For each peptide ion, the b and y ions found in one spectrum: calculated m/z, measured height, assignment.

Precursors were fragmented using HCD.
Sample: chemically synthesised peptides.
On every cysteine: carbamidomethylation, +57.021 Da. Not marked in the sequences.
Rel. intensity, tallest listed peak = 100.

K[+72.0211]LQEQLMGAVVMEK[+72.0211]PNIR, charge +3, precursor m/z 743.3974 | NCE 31
175.119(59) (y1)
288.203(3) (y2)
314.207(4) (b2)
350.187(8) (b5^2)
350.211(5) (y5^2)
402.246(4) (y3)
406.729(10) (b6^2)
414.732(2) (y6^2)
442.266(4) (b3)
480.253(23) (y7^2)
499.299(100) (y4)
500.760(29) (b8^2)
536.279(18) (b9^2)
571.309(17) (b4)
585.813(13) (b10^2)
635.347(3) (b11^2)
643.350(1) (y11^2)
699.367(23) (b5)
699.415(40) (y5)
700.867(4) (b12^2)
765.413(1) (y13^2)
812.451(37) (b6)
828.457(70) (y6)
829.442(29) (y14^2)
913.973(3) (b15^2)
943.492(13) (b7)
959.498(96) (y7)
1000.513(13) (b8)
1027.537(4) (b17^2)
1058.566(70) (y8)
1071.550(32) (b9)
1157.635(17) (y9)
1170.619(6) (b10)
1228.672(1) (y10)
1269.687(3) (b11)
1285.693(5) (y11)
1786.919(1) (y15)

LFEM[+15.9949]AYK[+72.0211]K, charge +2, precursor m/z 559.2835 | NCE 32
147.113(76) (y1)
261.160(62) (b2)
291.168(3) (y4^2)
347.229(74) (y2)
364.686(7) (y5^2)
390.202(27) (b3)
502.742(34) (y7^2)
510.292(54) (y3)
537.238(10) (b4)
581.329(49) (y4)
608.275(4) (b5)
728.365(55) (y5)
771.338(5) (b6)
857.407(100) (y6)
1004.476(37) (y7)

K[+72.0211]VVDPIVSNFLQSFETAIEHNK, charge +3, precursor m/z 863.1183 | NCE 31
147.113(22) (y1)
261.156(38) (y2)
300.192(100) (b2)
356.193(1) (y6^2)
399.260(42) (b3)
586.322(80) (b10^2)
588.288(9) (y10^2)
640.341(7) (y5)
711.378(18) (y6)
782.394(6) (y13^2)
823.492(1) (b7)
888.464(6) (b15^2)
932.465(7) (y16^2)
1164.099(4) (b20^2)
1171.636(4) (b10)
1303.628(43) (y11)

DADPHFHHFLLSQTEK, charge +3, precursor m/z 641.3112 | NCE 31
147.113(51) (y1)
187.071(100) (b2)
253.134(2) (y4^2)
276.155(10) (y2)
302.098(35) (b3)
377.203(22) (y3)
479.202(28) (b8^2)
505.262(12) (y4)
536.210(9) (b5)
551.798(33) (y9^2)
552.736(12) (b9^2)
592.294(34) (y5)
609.278(18) (b10^2)
665.820(13) (b11^2)
683.278(9) (b6)
693.862(9) (y11^2)
705.378(44) (y6)
762.391(33) (y12^2)
810.918(87) (y13^2)
818.462(71) (y7)
820.337(25) (b7)
868.431(10) (y14^2)
957.396(3) (b8)
965.530(29) (y8)
1102.589(1) (y9)
1104.465(2) (b9)
1217.549(3) (b10)
1239.648(15) (y10)
1523.775(2) (y12)

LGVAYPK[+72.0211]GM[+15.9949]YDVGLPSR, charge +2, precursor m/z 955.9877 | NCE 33
171.113(14) (b2)
175.119(22) (y1)
262.151(9) (y2)
270.181(60) (b3)
341.218(29) (b4)
359.204(48) (y3)
472.288(7) (y4)
504.282(7) (b5)
529.309(22) (y5)
628.378(48) (y6)
655.824(3) (y11^2)
704.350(62) (y12^2)
743.405(12) (y7)
785.882(9) (y13^2)
906.468(18) (y8)
1053.503(4) (y9)
1110.525(36) (y10)
1310.641(15) (y11)
1407.694(100) (y12)
1570.757(11) (y13)
1641.794(4) (y14)

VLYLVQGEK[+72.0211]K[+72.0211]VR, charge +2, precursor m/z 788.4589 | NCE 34
175.119(62) (y1)
213.160(53) (b2)
274.187(7) (y2)
376.223(60) (b3)
474.303(13) (y3)
489.307(17) (b4)
494.775(3) (y7^2)
544.309(4) (y8^2)
588.376(7) (b5)
674.420(22) (y4)
803.462(7) (y5)
860.484(85) (y6)
988.542(100) (y7)
1087.611(85) (y8)
1200.695(35) (y9)
1363.758(26) (y10)

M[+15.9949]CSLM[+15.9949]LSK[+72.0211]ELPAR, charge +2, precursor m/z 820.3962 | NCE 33
175.119(37) (y1)
246.156(5) (y2)
343.209(100) (y3)
456.293(43) (y4)
493.287(2) (y8^2)
585.336(29) (y5)
785.452(34) (y6)
872.484(99) (y7)
985.568(74) (y8)
1132.603(34) (y9)
1245.687(18) (y10)
1332.719(26) (y11)

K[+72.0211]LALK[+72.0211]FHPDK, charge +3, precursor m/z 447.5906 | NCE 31
147.113(49) (y1)
180.100(2) (y3^2)
248.629(4) (y4^2)
262.140(32) (y2)
314.207(36) (b2)
349.726(2) (b5^2)
359.193(100) (y3)
385.245(48) (b3)
422.222(58) (y6^2)
478.764(28) (y7^2)
496.251(21) (y4)
514.282(50) (y8^2)
570.824(17) (y9^2)
643.320(34) (y5)
698.445(7) (b5)
843.436(57) (y6)
956.520(14) (y7)
1027.557(5) (y8)
1079.625(3) (b8)

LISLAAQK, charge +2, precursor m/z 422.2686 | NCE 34
147.113(35) (y1)
227.175(19) (b2)
275.171(27) (y2)
346.208(40) (y3)
417.246(41) (y4)
530.330(12) (y5)
617.362(100) (y6)
730.446(20) (y7)

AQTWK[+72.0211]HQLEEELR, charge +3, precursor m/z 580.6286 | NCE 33
175.119(51) (y1)
200.103(65) (b2)
288.203(55) (y2)
417.246(21) (y3)
527.270(61) (y8^2)
546.288(51) (y4)
627.328(58) (y9^2)
675.331(66) (y5)
720.367(13) (y10^2)
770.891(80) (y11^2)
788.415(75) (y6)
916.473(67) (y7)
1053.532(100) (y8)
1253.648(29) (y9)

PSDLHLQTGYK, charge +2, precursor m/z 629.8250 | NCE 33
147.113(44) (y1)
185.092(22) (b2)
300.119(100) (b3)
310.176(21) (y2)
367.198(24) (y3)
396.206(6) (b7^2)
413.203(21) (b4)
423.727(35) (y7^2)
446.730(3) (b8^2)
468.245(43) (y4)
475.241(5) (b9^2)
480.269(23) (y8^2)
537.783(15) (y9^2)
550.262(43) (b5)
581.299(45) (y10^2)
596.304(41) (y5)
663.346(27) (b6)
709.388(93) (y6)
791.405(12) (b7)
846.447(90) (y7)
892.452(7) (b8)
949.474(21) (b9)
959.531(28) (y8)
1074.558(34) (y9)
1112.537(13) (b10)
1161.590(51) (y10)

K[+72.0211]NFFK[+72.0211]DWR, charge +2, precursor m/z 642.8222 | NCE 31
175.119(97) (y1)
315.166(70) (b2)
361.198(100) (y2)
462.235(42) (b3)
476.225(35) (y3)
485.743(1) (y6^2)
609.303(17) (b4)
676.341(42) (y4)
809.419(1) (b5)
823.410(34) (y5)
924.446(5) (b6)
970.478(68) (y6)
1084.521(47) (y7)

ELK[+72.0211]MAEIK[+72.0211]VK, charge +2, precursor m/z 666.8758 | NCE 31
147.113(6) (y1)
243.134(100) (b2)
443.250(6) (b3)
444.231(1) (b7^2)
446.297(3) (y3)
545.812(2) (y8^2)
559.381(3) (y4)
602.354(1) (y9^2)
645.328(3) (b5)
688.424(4) (y5)
759.461(13) (y6)
774.370(1) (b6)
887.454(1) (b7)
890.502(11) (y7)
1203.702(1) (y9)

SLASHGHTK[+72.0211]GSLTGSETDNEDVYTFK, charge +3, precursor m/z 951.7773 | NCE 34
147.113(77) (y1)
201.123(85) (b2)
272.160(41) (b3)
294.181(58) (y2)
395.229(100) (y3)
496.251(72) (b5)
558.292(91) (y4)
568.278(49) (b11^2)
657.361(42) (y5)
690.332(49) (b7)
772.388(32) (y6)
791.379(41) (b8)
991.496(34) (b9)
1015.473(33) (y8)
1048.517(32) (b10)
1135.549(65) (b11)
1231.548(47) (y10)
1248.633(30) (b12)